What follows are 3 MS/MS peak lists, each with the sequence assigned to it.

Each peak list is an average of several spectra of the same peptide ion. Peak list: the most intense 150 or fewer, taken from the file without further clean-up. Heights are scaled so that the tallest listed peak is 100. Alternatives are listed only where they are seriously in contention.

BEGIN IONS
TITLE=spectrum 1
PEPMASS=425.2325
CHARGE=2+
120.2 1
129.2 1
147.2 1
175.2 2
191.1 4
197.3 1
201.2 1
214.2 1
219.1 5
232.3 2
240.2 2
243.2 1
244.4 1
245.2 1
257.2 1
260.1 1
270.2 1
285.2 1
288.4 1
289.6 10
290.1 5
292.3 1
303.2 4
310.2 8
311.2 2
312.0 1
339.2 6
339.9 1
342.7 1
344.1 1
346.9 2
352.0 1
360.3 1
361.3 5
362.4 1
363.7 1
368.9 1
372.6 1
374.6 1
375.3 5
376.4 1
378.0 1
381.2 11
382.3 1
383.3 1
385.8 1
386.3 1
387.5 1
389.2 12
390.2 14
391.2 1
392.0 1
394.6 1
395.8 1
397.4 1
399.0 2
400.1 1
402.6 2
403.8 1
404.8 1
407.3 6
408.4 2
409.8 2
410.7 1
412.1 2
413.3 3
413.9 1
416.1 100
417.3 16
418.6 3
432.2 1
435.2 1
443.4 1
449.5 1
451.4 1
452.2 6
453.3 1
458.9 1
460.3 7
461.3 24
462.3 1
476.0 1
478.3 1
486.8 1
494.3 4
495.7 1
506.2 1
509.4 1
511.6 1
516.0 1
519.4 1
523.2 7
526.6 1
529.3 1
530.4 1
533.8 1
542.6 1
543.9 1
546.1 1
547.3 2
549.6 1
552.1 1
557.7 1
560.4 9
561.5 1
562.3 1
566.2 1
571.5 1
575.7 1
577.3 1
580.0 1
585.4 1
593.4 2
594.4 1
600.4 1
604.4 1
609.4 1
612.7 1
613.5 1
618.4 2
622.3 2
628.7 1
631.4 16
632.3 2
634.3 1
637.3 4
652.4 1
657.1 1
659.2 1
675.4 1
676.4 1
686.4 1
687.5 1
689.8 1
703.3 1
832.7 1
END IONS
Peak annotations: 232.3 y2, 303.2 y3, 390.2 y4, 461.3 y5, 560.4 y6, 631.4 y7, 219.1 b2, 290.1 b3, 389.2 b4, 460.3 b5, 191.1 a2, 361.3 a4, 381.2 y8-H2O++ or y8-NH3++, 416.1 precursor-H2O++, 391.2 y4 isotope, 462.3 y5 isotope, 561.5 y6 isotope, 632.3 y7 isotope
Candidate peptides: {"AFAVASAGR": "firm"}

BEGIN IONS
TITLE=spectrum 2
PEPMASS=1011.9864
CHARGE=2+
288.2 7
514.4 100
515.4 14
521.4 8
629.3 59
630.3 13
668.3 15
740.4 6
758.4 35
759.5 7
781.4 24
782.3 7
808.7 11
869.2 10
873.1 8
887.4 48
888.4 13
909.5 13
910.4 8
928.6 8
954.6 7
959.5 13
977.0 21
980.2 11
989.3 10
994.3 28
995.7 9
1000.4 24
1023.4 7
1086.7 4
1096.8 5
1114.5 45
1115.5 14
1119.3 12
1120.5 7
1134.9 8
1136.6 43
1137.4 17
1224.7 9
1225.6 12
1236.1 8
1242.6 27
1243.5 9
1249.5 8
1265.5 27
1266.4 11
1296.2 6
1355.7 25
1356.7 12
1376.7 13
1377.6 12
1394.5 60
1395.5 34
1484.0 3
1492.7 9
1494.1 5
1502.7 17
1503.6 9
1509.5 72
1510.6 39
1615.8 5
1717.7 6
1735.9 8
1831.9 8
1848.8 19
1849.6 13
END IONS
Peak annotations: 288.2 y2, 514.4 y4, 629.3 y5, 758.4 y6, 887.4 y7, 1000.4 y8, 1114.5 y9, 1242.6 y10, 1355.7 y11, 1502.7 y12, 1615.8 y13, 808.7 y13++, 873.1 y14++, 954.6 y15++, 521.4 b4, 668.3 b5, 781.4 b6, 909.5 b7, 1023.4 b8, 1136.6 b9, 1265.5 b10, 1394.5 b11, 1509.5 b12, 1735.9 b14, 1848.8 b15, 740.4 y6-H2O, 1225.6 y10-NH3, 1376.7 b11-H2O, 1492.7 b12-NH3, 1717.7 b14-H2O, 1831.9 b15-NH3, 515.4 y4 isotope, 630.3 y5 isotope, 759.5 y6 isotope, 782.3 b6 isotope, 888.4 y7 isotope, 910.4 b7 isotope, 1115.5 y9 isotope, 1137.4 b9 isotope, 1243.5 y10 isotope, 1266.4 b10 isotope, 1356.7 y11 isotope, 1395.5 b11 isotope, 1503.6 y12 isotope, 1510.6 b12 isotope
Candidate peptides: {"DYELFLQNLEEDPELR": "firm"}

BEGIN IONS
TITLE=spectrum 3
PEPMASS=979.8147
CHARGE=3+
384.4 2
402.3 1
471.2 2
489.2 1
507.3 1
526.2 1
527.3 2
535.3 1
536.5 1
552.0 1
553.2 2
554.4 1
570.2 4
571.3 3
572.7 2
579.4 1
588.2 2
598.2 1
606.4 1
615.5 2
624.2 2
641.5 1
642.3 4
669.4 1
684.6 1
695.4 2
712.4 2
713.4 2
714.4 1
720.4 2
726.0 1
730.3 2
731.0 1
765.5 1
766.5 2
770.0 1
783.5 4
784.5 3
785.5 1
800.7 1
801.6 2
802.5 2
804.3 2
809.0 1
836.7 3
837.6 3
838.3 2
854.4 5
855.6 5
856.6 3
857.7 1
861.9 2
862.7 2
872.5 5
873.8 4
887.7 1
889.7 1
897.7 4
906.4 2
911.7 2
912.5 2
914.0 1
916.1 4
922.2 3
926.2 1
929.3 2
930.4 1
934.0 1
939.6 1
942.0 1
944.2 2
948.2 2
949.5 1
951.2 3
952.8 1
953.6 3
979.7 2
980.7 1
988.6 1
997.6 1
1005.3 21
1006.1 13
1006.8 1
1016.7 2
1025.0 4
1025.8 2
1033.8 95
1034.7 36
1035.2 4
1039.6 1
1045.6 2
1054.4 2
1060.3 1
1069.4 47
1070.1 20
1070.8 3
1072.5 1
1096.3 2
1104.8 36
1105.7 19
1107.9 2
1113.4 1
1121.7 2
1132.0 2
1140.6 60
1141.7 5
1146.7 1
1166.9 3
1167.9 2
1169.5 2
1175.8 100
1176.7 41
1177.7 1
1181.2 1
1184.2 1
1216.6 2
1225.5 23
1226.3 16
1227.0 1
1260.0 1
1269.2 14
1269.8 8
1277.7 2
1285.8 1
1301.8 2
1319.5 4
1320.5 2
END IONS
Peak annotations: 1005.3 y20++, 1033.8 y21++, 1069.4 y22++, 1104.8 y23++, 1175.8 y25++, 730.3 b8, 872.5 b10, 570.2 b6-H2O, 642.3 b7-NH3, 712.4 b8-H2O, 854.4 b10-H2O, 1225.5 y26++ or b27++
Candidate peptides: {"ADNTSVAAAAGSEALAATTATNASPFSARSR": "good"}

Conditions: The sample was taken from Schizosaccharomyces pombe. The experiment used CID for fragmentation. Fragment tolerance: 0.5 m/z.